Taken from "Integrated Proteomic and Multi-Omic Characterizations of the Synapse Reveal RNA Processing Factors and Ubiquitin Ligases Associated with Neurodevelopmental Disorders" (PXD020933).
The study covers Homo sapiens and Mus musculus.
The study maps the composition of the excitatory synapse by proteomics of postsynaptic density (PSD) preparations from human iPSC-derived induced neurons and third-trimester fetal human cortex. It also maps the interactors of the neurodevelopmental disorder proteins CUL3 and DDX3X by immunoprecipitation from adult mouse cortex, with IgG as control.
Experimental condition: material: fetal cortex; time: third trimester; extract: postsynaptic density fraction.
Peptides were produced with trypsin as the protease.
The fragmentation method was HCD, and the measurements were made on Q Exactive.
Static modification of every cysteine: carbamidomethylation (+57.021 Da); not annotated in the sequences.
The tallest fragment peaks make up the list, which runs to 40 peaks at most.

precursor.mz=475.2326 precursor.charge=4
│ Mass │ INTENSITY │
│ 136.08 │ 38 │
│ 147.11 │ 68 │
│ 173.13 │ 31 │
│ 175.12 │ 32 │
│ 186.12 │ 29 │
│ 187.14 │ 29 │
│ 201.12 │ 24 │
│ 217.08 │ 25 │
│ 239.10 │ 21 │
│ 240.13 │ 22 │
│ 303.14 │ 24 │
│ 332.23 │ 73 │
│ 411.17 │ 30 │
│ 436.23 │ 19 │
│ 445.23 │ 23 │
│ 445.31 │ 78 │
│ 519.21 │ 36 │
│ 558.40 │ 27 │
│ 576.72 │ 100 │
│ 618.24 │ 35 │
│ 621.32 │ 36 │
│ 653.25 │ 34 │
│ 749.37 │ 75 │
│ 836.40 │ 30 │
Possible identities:
1. HLGHCTDTDDTSLLGKK 99%
Calculated mass: 1896.9000 Da
Bond coverage: 9 of 16
Source protein: Tomoregulin-1 (TMEFF1, Q8IYR6)
Observed mass: 1896.901 Da
Order not shown by the fragments: H1-H4, T6-D7, T8-D9, T11-S12, G15-K16
Fragment ions: 147.11: y1 | 173.13: internal-SL-CO | 186.12: internal-GK | 201.12: internal-SL | 217.08: internal-TD | 303.14: b5²⁺ | 332.23: y3 | 411.17: b7²⁺ | 445.23: b4 | 445.31: y4 | 519.21: b9²⁺ | 558.40: y5 | 576.72: b10²⁺ | 618.24: b11-H2O²⁺